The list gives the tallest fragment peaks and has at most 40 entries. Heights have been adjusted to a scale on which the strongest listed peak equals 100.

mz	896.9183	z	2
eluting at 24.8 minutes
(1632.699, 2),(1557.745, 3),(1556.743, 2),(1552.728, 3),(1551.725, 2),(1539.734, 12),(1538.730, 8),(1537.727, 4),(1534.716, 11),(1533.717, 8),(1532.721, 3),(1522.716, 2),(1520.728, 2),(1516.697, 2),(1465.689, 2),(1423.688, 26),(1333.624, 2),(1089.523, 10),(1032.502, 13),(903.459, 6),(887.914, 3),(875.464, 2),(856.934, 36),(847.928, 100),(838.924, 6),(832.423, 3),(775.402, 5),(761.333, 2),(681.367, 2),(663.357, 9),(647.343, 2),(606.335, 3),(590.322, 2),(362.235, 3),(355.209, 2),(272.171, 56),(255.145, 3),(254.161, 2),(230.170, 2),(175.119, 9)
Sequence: [+304.2071]-GGGGGGQGAEGPPGT[+79.9663]PR
How sure: high
Modifications: a TMTpro tag on the N-terminus and phosphorylation on T15
Calculated mass: 1791.8226 Da
Mass error: -0.3 ppm
Bond coverage: 10 of 16
Neutral mass: 1791.822 Da
Order not shown by the fragments: P12-T15
What each peak is:
175.119: y_1 +R
272.171: y_2 +P
761.333: y_7
362.235: b_1 +[+304.2071]-G
590.322: b_5
647.343: b_6 +G
775.402: b_7 +Q
832.423: b_8 +G
903.459: b_9 +A
1032.502: b_10 +E
1089.523: b_11 +G
254.161: y_2-H2O
255.145: y_2-NH3
355.209: y_3-H3PO4
606.335: y_6-H3PO4
663.357: y_7-H3PO4
1333.624: y_16-H3PO4
1423.688: b_15-H3PO4
1520.728: b_16-H3PO4
875.464: a_9
847.928: parent-H3PO4(2+)
887.914: parent-H2O(2+)

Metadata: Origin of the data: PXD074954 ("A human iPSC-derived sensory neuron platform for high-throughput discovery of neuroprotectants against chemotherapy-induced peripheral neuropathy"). The sample analysed here came from Homo sapiens. Cleaved with trypsin. Measured on Orbitrap Ascend (HCD).